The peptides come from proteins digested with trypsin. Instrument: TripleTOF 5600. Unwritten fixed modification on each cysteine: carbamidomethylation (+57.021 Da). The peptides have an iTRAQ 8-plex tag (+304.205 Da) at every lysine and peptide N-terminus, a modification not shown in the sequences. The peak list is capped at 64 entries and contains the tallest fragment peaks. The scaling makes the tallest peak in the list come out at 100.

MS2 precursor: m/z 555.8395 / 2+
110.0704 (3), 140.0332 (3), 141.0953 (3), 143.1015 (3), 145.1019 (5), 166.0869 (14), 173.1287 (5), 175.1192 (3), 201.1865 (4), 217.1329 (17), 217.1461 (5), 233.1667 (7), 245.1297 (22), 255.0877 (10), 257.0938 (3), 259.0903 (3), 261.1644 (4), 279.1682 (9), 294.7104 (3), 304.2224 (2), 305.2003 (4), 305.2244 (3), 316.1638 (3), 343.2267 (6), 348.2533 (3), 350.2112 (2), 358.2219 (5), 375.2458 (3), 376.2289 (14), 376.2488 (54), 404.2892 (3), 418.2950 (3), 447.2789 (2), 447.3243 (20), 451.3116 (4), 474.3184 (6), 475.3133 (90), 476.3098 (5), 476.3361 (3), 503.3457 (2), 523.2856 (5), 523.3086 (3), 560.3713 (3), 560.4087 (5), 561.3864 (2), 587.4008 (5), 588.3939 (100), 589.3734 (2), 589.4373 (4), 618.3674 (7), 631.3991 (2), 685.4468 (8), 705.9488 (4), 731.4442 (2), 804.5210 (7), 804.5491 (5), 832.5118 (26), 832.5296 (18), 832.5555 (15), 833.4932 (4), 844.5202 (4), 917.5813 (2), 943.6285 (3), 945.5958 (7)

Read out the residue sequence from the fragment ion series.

Precursor at m/z 555.8395 and 2+, hence neutral mass 1109.664 Da.

y-ion series, C-terminus onward, starting at 19.018 (water plus a proton):
y1 166.0869: +147.0691 = F
y2 279.1682: +113.0813 = L/I
y4 523.2856: +244.1174 = perhaps F + P, or L/I + M (order unknown)
How far from the last y ion to MH+? 587.39 = a stretch of undetermined residues

b fragments, read from the N-terminus, starting with one proton (1.007):
b1 376.2488: +375.2415 = A with the terminal +304.21
b2 475.3133: +99.0645 = V
b3 588.3939: +113.0806 = L/I
b4 685.4468: +97.0529 = P
b5 832.5296: +147.0828 = F
b6 945.5958: +113.0662 = L/I
The last b ion falls 147.07 short of MH+ minus water, which corresponds to F

We match the spectrum to AVIPFIF, calculated mass 1109.679 Da. The ladders do not distinguish L from I.

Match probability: 0.98
Interpreted peaks: 166.09 -> y1 | 279.17 -> y2 | 348.25 -> a1 | 376.25 -> b1 | 447.32 -> a2 | 475.31 -> b2 | 523.29 -> y4 | 560.41 -> a3 | 588.39 -> b3 | 685.45 -> b4 | 804.52 -> a5 | 832.53 -> b5 | 945.60 -> b6